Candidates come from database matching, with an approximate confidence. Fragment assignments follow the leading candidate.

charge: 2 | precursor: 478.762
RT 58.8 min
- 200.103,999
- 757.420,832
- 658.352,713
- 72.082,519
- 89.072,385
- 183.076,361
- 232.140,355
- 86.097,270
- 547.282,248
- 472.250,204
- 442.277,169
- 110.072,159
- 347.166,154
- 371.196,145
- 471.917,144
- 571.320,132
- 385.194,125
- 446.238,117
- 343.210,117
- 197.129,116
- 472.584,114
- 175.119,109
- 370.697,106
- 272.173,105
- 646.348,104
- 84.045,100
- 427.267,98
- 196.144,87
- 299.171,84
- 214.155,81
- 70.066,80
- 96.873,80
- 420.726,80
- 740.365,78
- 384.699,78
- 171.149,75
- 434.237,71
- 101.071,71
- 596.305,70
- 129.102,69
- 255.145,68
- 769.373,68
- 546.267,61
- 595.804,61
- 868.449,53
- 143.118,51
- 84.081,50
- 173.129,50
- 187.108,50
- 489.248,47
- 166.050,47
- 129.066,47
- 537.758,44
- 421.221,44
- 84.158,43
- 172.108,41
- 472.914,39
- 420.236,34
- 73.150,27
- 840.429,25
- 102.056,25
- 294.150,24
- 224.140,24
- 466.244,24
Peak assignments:
mz,ion
175.12,y1 +R
272.17,y2 +P
343.21,y3 +A
442.28,y4 +V
571.32,y5 +E
658.35,y6 +S
757.42,y7 +V
200.10,b2 +AQ
299.17,b3 +V
255.15,y2-NH3
370.70,y7-NH3++
868.45,y8-NH3
434.24,y8-H2O++
183.08,b2-NH3
596.31,b6-H2O
172.11,a2
187.11,internal-VS
70.07,immonium P
72.08,immonium V
84.05,immonium E-H2O
101.07,immonium Q
102.06,immonium E
ID: AQVSEVAPR
Confidence in the match: 0.99
Modifications: none | Chemical formula: C40H69N13O14 | Intensity explained: 54% | Bond coverage: 7 of 8 | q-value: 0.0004 | Measured neutral mass: 955.509 Da | Order taken from the database: A1-Q2

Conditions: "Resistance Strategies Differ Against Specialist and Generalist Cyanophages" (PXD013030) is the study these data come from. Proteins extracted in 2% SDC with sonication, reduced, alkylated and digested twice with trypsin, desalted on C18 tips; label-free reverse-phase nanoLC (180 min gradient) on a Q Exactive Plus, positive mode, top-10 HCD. The sample: organism: Synechococcus; treatment: cyanophage infection. The protein sample was treated with trypsin for digestion. Acquired with HCD fragmentation.